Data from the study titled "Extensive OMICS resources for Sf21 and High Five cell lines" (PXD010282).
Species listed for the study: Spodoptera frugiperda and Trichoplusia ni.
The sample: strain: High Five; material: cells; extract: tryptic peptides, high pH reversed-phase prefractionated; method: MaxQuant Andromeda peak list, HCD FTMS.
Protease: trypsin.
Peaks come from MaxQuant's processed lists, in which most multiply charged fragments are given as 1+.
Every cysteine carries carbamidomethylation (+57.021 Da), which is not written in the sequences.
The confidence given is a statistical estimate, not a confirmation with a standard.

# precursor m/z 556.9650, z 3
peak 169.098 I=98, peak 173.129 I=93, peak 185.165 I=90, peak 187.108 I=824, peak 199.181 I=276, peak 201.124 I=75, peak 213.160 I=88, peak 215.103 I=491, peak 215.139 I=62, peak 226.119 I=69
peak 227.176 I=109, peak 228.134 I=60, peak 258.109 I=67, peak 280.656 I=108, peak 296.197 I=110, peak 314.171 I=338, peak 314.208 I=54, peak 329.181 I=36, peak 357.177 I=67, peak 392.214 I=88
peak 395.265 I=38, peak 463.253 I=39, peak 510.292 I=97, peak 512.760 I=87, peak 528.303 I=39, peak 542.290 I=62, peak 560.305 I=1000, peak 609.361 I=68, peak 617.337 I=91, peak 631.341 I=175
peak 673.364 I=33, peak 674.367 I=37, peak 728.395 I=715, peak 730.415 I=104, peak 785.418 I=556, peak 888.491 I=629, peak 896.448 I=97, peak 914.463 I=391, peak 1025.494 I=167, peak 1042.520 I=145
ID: DVVLTVQEGPAPAGSTK - 99%
PTMs: none
Formula: C72H121N19O26
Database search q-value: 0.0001
From protein: Arrestin domain-containing protein 17 (LOC113503604, A0A7E5WL28)
Taxon: Trichoplusia ni
Measured neutral mass: 1667.873 Da
Assigned peaks:
m/z 392.214: y4
m/z 463.253: y5
m/z 560.305: y6
m/z 280.656: y6^2
m/z 631.341: y7
m/z 728.395: y8
m/z 785.418: y9
m/z 914.463: y10
m/z 1042.520: y11
m/z 215.103: b2
m/z 314.171: b3
m/z 528.303: b5
m/z 542.290: y6-H2O
m/z 896.448: y10-H2O
m/z 1025.494: y11-NH3
m/z 512.760: y11-H2O^2
m/z 510.292: b5-H2O
m/z 609.361: b6-H2O
m/z 187.108: a2
m/z 169.098: internal-PA
m/z 173.129: internal-TV-CO
m/z 185.165: internal-VL-CO
m/z 201.124: internal-TV
m/z 213.160: internal-VL
m/z 215.139: internal-LT
m/z 226.119: internal-GPA
m/z 228.134: internal-VQ
m/z 258.109: internal-QE
m/z 296.197: internal-VLT-H2O
m/z 314.208: internal-VLT
m/z 329.181: internal-TVQ
m/z 357.177: internal-VQE